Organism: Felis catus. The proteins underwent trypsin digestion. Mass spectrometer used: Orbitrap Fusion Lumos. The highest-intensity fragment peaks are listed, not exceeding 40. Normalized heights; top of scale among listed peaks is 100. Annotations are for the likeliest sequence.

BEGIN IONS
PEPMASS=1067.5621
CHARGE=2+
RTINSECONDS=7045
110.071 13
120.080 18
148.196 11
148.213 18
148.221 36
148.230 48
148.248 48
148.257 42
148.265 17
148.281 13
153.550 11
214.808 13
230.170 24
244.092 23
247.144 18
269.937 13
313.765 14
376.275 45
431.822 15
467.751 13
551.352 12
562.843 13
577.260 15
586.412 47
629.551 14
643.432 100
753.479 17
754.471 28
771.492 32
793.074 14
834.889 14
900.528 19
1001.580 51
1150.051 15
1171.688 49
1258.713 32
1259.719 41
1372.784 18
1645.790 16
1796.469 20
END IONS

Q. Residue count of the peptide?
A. Its length is 18 residues.

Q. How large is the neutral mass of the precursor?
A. Computed: 2133.110 Da. Method: (m/z − 1.00728) × 2.

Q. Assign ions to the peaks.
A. 120.08 -> imm F, 230.17 -> intact tag, 244.09 -> NE internal, 247.14 -> b2, 376.28 -> y1, 577.26 -> b5, 586.41 -> y3, 643.43 -> y4, 754.47 -> y5-NH3, 771.49 -> y5, 900.53 -> y6, 1001.58 -> y7, 1171.69 -> y9, 1258.71 -> y10, 1259.72 -> y10 iso1

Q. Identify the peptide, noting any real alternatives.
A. VFSNEADLSGITEQGPLK(+229.16)
Assignment confidence: high, 99%
Also possible: -

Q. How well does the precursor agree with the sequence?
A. Against the calculated m/z of 1067.5651, the error is -2.8 ppm.